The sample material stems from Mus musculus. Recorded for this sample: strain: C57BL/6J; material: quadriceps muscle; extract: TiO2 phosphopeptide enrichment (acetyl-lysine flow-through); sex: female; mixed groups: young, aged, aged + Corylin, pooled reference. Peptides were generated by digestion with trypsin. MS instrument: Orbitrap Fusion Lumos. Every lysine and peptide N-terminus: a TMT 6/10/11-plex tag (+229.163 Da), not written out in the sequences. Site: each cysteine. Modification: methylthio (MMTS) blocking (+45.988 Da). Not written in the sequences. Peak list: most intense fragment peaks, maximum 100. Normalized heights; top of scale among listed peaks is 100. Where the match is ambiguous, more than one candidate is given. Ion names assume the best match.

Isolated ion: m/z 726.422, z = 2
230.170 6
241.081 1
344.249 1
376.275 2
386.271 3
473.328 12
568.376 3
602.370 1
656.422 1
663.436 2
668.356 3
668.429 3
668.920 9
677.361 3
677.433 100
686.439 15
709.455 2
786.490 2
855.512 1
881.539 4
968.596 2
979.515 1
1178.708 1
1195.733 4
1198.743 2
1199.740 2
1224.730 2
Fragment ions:
m/z 230.170: whole tag
m/z 376.275: y1
m/z 386.271: b1
m/z 473.328: y2
m/z 568.376: b3-H3PO4
m/z 602.370: y3
m/z 677.433: p-H3PO4^2
m/z 786.490: y5
m/z 855.512: y6-H3PO4
m/z 881.539: b6-H3PO4
m/z 968.596: y7-H3PO4
m/z 979.515: b6
Best hit: RIS[Phospho]AIEPK
Match probability: 99%
Alternative assignments: none close
Modifications: phosphorylation on S3
Calculated monoisotopic mass: 1450.8315 Da
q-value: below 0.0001
Precursor neutral mass: 1450.829 Da
Stretches of unproven order: I2-S3, A4-I5